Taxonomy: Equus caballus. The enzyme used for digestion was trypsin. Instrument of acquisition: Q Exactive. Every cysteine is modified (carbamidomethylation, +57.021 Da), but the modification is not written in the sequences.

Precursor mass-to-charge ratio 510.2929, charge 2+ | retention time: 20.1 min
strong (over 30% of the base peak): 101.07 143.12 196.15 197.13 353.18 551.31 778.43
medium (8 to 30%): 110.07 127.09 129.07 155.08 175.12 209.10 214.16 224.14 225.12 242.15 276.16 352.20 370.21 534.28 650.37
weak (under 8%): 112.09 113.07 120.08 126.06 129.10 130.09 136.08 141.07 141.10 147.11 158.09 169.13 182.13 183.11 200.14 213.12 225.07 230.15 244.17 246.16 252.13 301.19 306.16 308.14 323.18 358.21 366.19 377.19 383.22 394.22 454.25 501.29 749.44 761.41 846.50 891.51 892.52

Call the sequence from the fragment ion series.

The neutral mass calculated from the precursor m/z 510.2929 and charge 2+ is 1018.571 Da.

y ions, from the C-terminus, starting at water plus a proton (19.018):
y1 175.12: +156.10 = R
y2 246.16: +71.04 = A
y3 383.22: +137.06 = H
y4 454.25: +71.03 = A
y5 551.31: +97.06 = P
y6 650.37: +99.06 = V
y7 778.43: +128.06 = Q
y8 891.51: +113.08 = L/I
Delta (MH+ - last y): 128.07 = Q

b ladder, read from the N-terminal end, beginning with a proton (1.007):
b2 242.15: +241.14 = perhaps L/I + Q (order unknown)
b3 370.21: +128.06 = Q

The assignment is QLQVPAHAR, and calculation gives its mass as 1018.567 Da. These steps cannot tell L from I.

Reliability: confident, 99%
Fragment assignments: 101.07 = a1, 110.07 = imm. H, 112.09 = imm. R-NH3, 158.09 = y1-NH3, 169.13 = int. VP-CO, 175.12 = y1, 197.13 = int. VP, 209.10 = int. AH, 214.16 = a2, 224.14 = b2-H2O, 225.12 = b2-NH3, 242.15 = b2, 246.16 = y2, 276.16 = y5++, 306.16 = int. PAH, 352.20 = b3-H2O, 353.18 = b3-NH3, 366.19 = y3-NH3, 370.21 = b3, 377.19 = int. PAHA, 383.22 = y3, 454.25 = y4, 501.29 = precursor-H2O++, 534.28 = y5-NH3, 551.31 = y5, 650.37 = y6, 761.41 = y7-NH3, 778.43 = y7, 891.51 = y8, 892.52 = y8 isotope